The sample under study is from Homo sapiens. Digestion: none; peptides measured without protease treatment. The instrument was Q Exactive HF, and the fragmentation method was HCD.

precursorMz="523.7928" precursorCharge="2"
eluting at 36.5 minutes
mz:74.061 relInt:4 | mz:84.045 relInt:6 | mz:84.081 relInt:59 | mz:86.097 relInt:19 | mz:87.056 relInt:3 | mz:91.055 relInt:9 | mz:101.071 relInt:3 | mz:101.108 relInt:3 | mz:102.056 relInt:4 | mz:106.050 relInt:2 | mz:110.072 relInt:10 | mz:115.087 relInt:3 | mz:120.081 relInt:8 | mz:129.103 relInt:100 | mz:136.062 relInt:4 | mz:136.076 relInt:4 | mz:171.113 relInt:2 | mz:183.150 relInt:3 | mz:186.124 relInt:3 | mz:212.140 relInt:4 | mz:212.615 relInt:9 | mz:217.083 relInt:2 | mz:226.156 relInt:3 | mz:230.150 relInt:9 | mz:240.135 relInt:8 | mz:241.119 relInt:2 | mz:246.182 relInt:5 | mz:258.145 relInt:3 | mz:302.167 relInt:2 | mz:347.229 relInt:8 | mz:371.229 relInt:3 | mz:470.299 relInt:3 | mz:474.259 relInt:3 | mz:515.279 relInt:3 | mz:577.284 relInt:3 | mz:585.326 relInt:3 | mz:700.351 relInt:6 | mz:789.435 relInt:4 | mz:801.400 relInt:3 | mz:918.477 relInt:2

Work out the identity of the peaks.
imm T = 74.061, imm E-H2O = 84.045, imm K-NH3 = 84.081, imm L/I = 86.097, a(1) = 101.108, imm E = 102.056, a(2) = 230.150, b(2)-H2O = 240.135, b(2)-NH3 = 241.119, y(2) = 246.182, b(2) = 258.145, y(3) = 347.229, b(3) = 371.229, b(4) = 470.299, precursor-NH3++ = 515.279, y(5) = 577.284, b(5) = 585.326, b(6) = 700.351, y(7) = 789.435, b(7) = 801.400, y(8) = 918.477

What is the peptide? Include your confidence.
1) KEIVDDTKV (near certain, 99%)

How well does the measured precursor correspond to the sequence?
Calculation gives m/z 523.7900, hence an error of +5.3 ppm.

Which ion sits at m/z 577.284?
The peak at m/z 577.284 belongs to y(5), i.e. the last 5 residues (DDTKV), charge 1+.